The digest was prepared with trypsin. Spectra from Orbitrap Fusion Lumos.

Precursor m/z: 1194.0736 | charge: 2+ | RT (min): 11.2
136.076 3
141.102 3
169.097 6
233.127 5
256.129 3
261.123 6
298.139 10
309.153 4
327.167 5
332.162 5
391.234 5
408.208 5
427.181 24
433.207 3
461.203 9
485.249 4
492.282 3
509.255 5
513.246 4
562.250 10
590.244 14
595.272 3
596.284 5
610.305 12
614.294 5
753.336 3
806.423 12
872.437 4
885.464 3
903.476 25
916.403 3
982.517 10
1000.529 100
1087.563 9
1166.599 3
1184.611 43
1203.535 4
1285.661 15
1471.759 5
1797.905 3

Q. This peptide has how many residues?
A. It has 23 residues.

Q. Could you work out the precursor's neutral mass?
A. From (m/z − 1.00728) × 2 we get 2386.133 Da.

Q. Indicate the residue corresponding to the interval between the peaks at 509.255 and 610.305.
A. Between the peaks lies a gap of 101.050, matching threonine (T), for which the residue mass is 101.048.

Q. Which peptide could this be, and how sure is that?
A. YPAEEPASAWTPSPPPVTTSSSK
Posterior probability: 99%

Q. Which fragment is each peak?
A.
136.076 → imm(Y)
141.102 → internal PA-CO
169.097 → internal PA
233.127 → a2
256.129 → internal PAS
261.123 → b2
298.139 → internal PAE
327.167 → internal PASA
332.162 → b3
391.234 → internal PPPV
408.208 → y4
427.181 → internal PAEE
433.207 → a4
461.203 → b4
492.282 → internal PPPVT
509.255 → y5
513.246 → internal PASAW
562.250 → a5
590.244 → b5
595.272 → internal PAEEPA
610.305 → y6
614.294 → internal PASAWT
806.423 → y8
885.464 → y9-H2O
903.476 → y9
916.403 → b9
982.517 → y10-H2O
1000.529 → y10
1087.563 → y11
1166.599 → y12-H2O
1184.611 → y12
1203.535 → b11
1285.661 → y13
1797.905 → y18